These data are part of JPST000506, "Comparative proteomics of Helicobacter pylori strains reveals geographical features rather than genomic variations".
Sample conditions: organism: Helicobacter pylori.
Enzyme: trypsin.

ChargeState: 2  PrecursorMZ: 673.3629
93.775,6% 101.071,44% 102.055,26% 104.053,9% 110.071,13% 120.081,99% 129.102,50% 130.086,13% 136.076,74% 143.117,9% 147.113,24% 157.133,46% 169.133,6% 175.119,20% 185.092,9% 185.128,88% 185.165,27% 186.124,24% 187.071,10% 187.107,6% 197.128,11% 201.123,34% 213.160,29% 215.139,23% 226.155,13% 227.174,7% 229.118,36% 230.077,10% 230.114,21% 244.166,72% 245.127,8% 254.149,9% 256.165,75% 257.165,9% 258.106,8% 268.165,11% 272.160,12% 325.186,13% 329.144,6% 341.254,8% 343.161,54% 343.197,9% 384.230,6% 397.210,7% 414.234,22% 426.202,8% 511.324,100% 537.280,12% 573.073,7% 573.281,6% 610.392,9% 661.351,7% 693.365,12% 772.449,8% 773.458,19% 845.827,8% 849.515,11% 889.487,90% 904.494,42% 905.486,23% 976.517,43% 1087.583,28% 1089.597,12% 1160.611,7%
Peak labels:
104.053	M immonium
129.102	y1-H2O+
130.086	y1-NH3+
136.076	Y immonium
147.113	y1+
201.123	a2+
226.155	y2-H2O+
229.118	b2+
244.166	y2+
254.149	internal-VPG
268.165	internal-PGL
329.144	internal-DNV
343.161	b3+
511.324	y5+
610.392	y6+
773.458	y7+
904.494	y8+
Top hit: LDNVMYVPGLPK
How sure: 99%
Modifications: none | Elemental formula: C62H100N14O17S | Mass error: +0.1 ppm | Protein's organism: Helicobacter pylori | Measured neutral mass: 1344.711 Da | Residues the ladder does not order: L1-D2, P8-L10